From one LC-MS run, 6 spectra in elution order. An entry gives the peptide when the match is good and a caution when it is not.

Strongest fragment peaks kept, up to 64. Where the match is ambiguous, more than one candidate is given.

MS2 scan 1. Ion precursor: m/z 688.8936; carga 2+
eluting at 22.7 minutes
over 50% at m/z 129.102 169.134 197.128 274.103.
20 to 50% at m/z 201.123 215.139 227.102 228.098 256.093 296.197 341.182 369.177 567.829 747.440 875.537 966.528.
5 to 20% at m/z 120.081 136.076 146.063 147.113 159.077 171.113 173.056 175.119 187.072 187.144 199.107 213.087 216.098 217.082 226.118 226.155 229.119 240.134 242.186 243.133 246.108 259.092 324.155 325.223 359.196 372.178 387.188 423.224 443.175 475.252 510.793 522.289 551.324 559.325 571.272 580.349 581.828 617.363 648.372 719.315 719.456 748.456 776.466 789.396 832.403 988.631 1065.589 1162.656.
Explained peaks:
- 274.103: b3
- 197.128: y2-H2O
- 256.093: b3-H2O
- 215.139: y2
- 369.177: b4-H2O
- 747.440: y7-H2O
- 296.197: y3-H2O
- 966.528: b9
- 648.372: int. PKPEPV
- 387.188: b4
- 246.108: a3
- 423.224: int. PEPV
- 324.155: int. PEP
- 475.252: b9-NH3 2+
- 173.056: b2
- 522.289: y5-H2O
- 581.828: b11 2+
- 1162.656: b11
- 359.196: a4
Leading candidate: DGTIKPKPEPVVP
Estimated confidence: 0.65

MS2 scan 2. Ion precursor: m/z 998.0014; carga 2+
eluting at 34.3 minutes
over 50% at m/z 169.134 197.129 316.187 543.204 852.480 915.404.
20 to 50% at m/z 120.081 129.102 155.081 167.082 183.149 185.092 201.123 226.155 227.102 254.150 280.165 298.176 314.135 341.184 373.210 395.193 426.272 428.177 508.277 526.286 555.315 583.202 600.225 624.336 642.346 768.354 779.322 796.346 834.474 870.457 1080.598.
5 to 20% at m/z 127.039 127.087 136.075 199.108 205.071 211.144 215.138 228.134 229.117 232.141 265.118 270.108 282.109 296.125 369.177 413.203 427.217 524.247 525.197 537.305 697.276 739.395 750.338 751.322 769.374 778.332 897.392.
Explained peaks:
- 543.204: int. PESND
- 915.404: y9
- 316.187: y3
- 642.346: int. PSIKSE
- 298.176: a3
- 395.193: b4-H2O
- 254.150: int. GPV
- 426.272: int. PSIK
- 1080.598: b10
- 314.135: int. SEP
- 870.457: b8
- 600.225: int. PESNDG
- 428.177: int. PESN
- 508.277: b5-H2O
- 526.286: b5
- 373.210: y4
- 201.123: a2
- 229.117: b2
- 270.108: int. DGP
- 369.177: int. DGPV
- 413.203: b4
- 897.392: y9-H2O
- 427.217: int. SEPI
- 296.125: int. SEP-H2O
Leading candidate: IDPSIKSEPIPESNDGPVT
Estimated confidence: 0.90
Theoretical neutral mass: 1993.9844 Da | Intensity explained: 41%

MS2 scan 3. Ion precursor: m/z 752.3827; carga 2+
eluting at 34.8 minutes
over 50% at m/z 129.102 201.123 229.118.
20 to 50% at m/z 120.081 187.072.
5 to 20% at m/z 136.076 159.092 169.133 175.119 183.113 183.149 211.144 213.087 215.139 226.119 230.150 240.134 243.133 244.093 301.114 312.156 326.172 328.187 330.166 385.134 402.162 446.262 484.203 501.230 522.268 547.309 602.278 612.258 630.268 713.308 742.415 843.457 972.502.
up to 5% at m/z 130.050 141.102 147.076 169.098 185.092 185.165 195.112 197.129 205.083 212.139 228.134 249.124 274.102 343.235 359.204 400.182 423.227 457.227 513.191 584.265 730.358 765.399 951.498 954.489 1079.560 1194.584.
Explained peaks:
- 229.118: b2
- 201.123: a2
- 187.072: y2-H2O
- 328.187: b3
- 547.309: y5
- 402.162: int. TGDQ
- 446.262: y4
- 301.114: int. GDQ
- 312.156: int. VET-H2O
- 330.166: int. VET
- 400.182: int. GDQV
- 343.235: int. TKI
- 274.102: int. TGD
- 457.227: b4
- 205.083: y2
Leading candidate: DLVETGDQVTKIEG
Estimated confidence: 0.75

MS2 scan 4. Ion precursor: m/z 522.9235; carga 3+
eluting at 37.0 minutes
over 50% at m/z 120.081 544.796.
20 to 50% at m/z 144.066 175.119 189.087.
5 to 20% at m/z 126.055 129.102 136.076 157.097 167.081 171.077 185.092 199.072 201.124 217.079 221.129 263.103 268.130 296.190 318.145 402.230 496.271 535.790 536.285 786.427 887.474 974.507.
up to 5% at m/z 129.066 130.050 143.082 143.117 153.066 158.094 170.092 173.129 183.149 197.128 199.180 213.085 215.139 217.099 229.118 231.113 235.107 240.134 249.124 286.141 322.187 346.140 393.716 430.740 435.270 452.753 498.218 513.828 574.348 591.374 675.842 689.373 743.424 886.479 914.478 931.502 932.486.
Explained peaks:
- 544.796: y9 2+
- 120.081: imm F
- 189.087: a2
- 175.119: y1
- 786.427: y6-NH3
- 296.190: y4 2+
- 217.079: b2
- 496.271: y8 2+
- 268.130: int. PST-H2O
- 535.790: y9-H2O 2+
- 185.092: int. PS
- 536.285: y9-NH3 2+
- 199.072: b2-H2O
- 167.081: int. PS-H2O
- 887.474: y7-NH3
- 974.507: y8-NH3
- 402.230: y6 2+
- 221.129: int. TF-CO
- 157.097: int. PS-CO
- 263.103: int. FD
- 591.374: y4
- 886.479: y7-H2O
- 235.107: int. FD-CO
- 574.348: y4-NH3
- 435.270: y3
- 346.140: b3-H2O
- 231.113: int. TF-H2O
- 286.141: int. PST
- 498.218: int. PSTPD
- 213.085: int. DP
- 393.716: y6-NH3 2+
- 158.094: y1-NH3
- 322.187: y2
- 675.842: y11 2+
- 452.753: y7 2+
- 249.124: int. TF
- 689.373: y5-NH3
Leading candidate: DTFDPSTPDRLFR
Estimated confidence: 0.99
Theoretical neutral mass: 1565.7474 Da | Intensity explained: 73%

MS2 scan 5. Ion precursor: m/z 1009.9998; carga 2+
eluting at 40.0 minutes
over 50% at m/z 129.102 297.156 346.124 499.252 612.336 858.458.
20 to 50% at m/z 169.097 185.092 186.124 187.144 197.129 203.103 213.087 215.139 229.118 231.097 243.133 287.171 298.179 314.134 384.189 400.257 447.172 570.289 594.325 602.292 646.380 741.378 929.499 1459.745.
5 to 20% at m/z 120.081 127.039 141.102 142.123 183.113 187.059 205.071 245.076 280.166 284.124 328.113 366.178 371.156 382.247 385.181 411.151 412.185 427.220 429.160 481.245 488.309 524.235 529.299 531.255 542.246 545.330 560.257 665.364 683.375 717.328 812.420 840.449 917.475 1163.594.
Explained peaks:
- 499.252: int. PDTGK
- 858.458: y8
- 297.156: int. PAQ
- 346.124: int. TED
- 612.336: int. PDTGKI
- 215.139: b2
- 197.129: b2-H2O
- 187.144: a2
- 314.134: int. PDT
- 447.172: int. TTED
- 298.179: b3-H2O
- 646.380: y6
- 929.499: y9
- 287.171: int. TGK
- 229.118: y2-H2O
- 1459.745: y14
- 400.257: int. TGKI
- 602.292: int. PAQSFA
- 384.189: int. PAQS
- 560.257: b5
- 1163.594: y11
- 328.113: int. TED-H2O
- 284.124: int. DPA
- 545.330: y5
- 412.185: int. DPAQ
- 840.449: y8-H2O
- 371.156: int. PDTG
- 488.309: y4
- 120.081: imm F
- 542.246: b5-H2O
- 531.255: int. PAQSF
- 427.220: b4-H2O
Leading candidate: ITTEDPAQSFAPDTGKIEV
Estimated confidence: 0.90
Theoretical neutral mass: 2017.9844 Da | Intensity explained: 60%

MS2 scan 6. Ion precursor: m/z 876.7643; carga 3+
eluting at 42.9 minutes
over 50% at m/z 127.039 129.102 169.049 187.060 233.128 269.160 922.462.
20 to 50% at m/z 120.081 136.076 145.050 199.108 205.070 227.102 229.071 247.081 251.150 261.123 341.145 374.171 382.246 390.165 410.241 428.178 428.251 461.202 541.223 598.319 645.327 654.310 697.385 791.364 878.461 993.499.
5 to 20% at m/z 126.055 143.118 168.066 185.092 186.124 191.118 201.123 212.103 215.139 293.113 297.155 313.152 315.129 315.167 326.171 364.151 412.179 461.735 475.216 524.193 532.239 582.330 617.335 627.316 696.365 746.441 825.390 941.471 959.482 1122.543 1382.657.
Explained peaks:
- 922.462: y8
- 269.160: y2
- 541.223: int. PENAE
- 120.081: imm F
- 390.165: int. PYE
- 428.251: b4
- 410.241: b4-H2O
- 654.310: int. PENAEI
- 993.499: y9
- 136.076: imm Y
- 382.246: y3
- 374.171: int. PEF
- 341.145: int. PEN
- 251.150: y2-H2O
- 461.202: int. PYEA
- 645.327: int. PEFTGI
- 959.482: b9
- 461.735: y8 2+
- 297.155: b3-H2O
- 696.365: y6
- 532.239: int. PEFTG
- 941.471: b9-H2O
- 315.167: b3
- 1382.657: y12
- 1122.543: y10
- 475.216: int. PEFT
- 582.330: y5
- 364.151: int. YEA
- 315.129: int. ENA
Leading candidate: EGKIPEFTGISSPYEAPENAEIHI
Estimated confidence: 0.90
Theoretical neutral mass: 2627.2755 Da | Intensity explained: 42%

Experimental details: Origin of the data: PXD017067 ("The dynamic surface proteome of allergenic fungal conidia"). The sample: organism: Alternaria alternata; material: resting conidia. Digestion enzyme: trypsin. The spectra were recorded on Q Exactive.